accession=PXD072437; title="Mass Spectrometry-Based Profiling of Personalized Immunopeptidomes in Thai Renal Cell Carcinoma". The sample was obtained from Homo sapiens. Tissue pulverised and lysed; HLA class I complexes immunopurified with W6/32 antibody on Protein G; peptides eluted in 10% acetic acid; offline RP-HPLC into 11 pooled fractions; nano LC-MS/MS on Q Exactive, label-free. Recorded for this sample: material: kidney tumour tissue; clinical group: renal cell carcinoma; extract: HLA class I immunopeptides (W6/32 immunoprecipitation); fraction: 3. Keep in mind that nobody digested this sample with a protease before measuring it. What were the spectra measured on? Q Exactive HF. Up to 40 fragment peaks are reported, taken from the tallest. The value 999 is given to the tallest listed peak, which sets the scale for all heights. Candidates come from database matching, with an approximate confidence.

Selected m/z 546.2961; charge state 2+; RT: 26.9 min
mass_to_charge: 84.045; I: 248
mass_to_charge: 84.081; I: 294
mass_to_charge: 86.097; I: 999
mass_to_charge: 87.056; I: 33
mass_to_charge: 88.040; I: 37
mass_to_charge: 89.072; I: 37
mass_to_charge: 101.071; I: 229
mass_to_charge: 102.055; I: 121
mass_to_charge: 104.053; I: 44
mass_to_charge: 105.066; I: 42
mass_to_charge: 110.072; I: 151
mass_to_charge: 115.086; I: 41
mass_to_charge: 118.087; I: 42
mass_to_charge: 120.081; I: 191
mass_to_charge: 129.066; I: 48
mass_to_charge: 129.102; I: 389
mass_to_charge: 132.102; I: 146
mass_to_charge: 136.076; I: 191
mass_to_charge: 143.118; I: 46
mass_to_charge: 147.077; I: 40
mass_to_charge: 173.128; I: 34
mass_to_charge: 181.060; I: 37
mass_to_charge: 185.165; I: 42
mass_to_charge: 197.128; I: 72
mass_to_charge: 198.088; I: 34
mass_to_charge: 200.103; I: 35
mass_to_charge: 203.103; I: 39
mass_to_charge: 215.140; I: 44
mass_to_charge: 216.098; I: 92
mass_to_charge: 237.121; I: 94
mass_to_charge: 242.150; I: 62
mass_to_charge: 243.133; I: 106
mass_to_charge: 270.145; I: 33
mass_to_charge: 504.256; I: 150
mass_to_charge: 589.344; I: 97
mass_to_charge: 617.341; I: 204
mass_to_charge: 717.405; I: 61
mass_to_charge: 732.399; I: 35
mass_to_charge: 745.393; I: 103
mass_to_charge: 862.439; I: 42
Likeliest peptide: REFAIQSQI
Confidence in the match: very strong
Theoretical neutral mass: 1090.5771 Da
Mass error: +0.5 ppm
Intensity explained: 57%
Organism: Homo sapiens
Precursor neutral mass: 1090.578 Da
Stretches of unproven order: R1-A4, S7-Q8
Marked peaks:
- y1, 132.10
- b4, 504.26
- b5, 617.34
- b6, 745.39
- y2-H2O, 242.15
- y2-NH3, 243.13
- a5, 589.34
- a6, 717.41
- imm(E-H2O), 84.05
- imm(L/I), 86.10
- imm(Q), 101.07
- imm(E), 102.06
- imm(F), 120.08